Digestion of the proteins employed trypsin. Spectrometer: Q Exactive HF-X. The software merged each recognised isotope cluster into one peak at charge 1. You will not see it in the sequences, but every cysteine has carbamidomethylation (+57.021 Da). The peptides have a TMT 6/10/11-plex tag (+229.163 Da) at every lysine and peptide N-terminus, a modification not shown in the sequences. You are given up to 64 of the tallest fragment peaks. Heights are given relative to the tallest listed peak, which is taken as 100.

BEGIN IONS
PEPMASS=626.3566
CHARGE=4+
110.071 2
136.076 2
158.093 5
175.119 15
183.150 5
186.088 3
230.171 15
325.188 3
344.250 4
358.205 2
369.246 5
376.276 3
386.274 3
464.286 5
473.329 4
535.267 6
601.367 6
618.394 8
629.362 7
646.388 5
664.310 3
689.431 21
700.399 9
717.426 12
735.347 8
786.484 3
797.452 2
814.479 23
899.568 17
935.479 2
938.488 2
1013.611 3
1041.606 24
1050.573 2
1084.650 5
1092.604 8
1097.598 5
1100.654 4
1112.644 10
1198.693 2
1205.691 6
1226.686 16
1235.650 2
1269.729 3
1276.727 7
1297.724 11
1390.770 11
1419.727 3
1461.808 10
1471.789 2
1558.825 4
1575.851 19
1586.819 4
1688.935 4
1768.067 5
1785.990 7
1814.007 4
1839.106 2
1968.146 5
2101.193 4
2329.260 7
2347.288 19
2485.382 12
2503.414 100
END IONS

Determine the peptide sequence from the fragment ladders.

The precursor is at m/z 626.3566, its charge is 4+, and its neutral mass is 2501.397 Da.

y ladder as read from the C-terminus, with water plus a proton (19.018) as the base:
y1 175.119: +156.101 = R
y? 535.267: +360.148 = unidentified residues
y? 664.310: +129.043 = E
y? 735.347: +71.037 = A
y? 1092.604: +357.257 = K(+229.16)
y? 1205.691: +113.087 = L/I
y? 1276.727: +71.036 = A
y? 1390.770: +114.043 = N
y? 1461.808: +71.038 = A
y? 1575.851: +114.043 = N
y? 1688.935: +113.084 = L/I
y? 1785.990: +97.055 = P
Last y ion to MH+: 716.41 = unidentified residues

Beginning at a proton (1.007), read the b ions from the N-terminus:
b1 386.274: +385.267 = R with the terminal +229.16
b3 646.388: +260.114 = possibly L/I + M(+15.99), or P + Y
b4 717.426: +71.038 = A
b5 814.479: +97.053 = P
b7 1041.606: +227.127 = possibly A + R, or L/I + N, or Q + V
b8 1112.644: +71.038 = A
b9 1226.686: +114.042 = N
b10 1297.724: +71.038 = A
b12 1768.067: +470.343 = possibly K(+229.16) + L/I
b13 1839.106: +71.039 = A
b14 1968.146: +129.040 = E

Reading, N- to C-terminus: R(260.114 Da)APLNANALKAE(360.148 Da)R (unresolved stretches are given as masses). L stands for leucine or isoleucine, which have the same mass.

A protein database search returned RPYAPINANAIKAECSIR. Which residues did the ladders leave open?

PY accounts for the 260.114 gap (calc. 260.116).
C[+57.0215]SI accounts for the 360.148 gap (calc. 360.147).
Calculated mass 2501.394 Da; observed 2501.397 Da.

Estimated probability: 0.99
Fragment assignments: y1 = 175.119, y4 = 535.267, y5 = 664.310, y6 = 735.347, y7 = 1092.604, y8 = 1205.691, y9 = 1276.727, y10 = 1390.770, y11 = 1461.808, y12 = 1575.851, y13 = 1688.935, y14 = 1785.990, b1 = 386.274, b3 = 646.388, b4 = 717.426, b5 = 814.479, b6++ = 464.286, b7 = 1041.606, b8 = 1112.644, b9 = 1226.686, b10 = 1297.724, b12 = 1768.067, b13 = 1839.106, b14 = 1968.146, y1-NH3 = 158.093, y3-NH3 = 358.205, y12-NH3 = 1558.825, b3-NH3 = 629.362, b4-NH3 = 700.399, b5-NH3 = 797.452, a3 = 618.394, a4 = 689.431, a5 = 786.484, a7 = 1013.611, a8 = 1084.650, a9 = 1198.693, a10 = 1269.729, internal NA = 186.088, internal PIN = 325.188, imm. Y = 136.076, cleaved tag = 230.171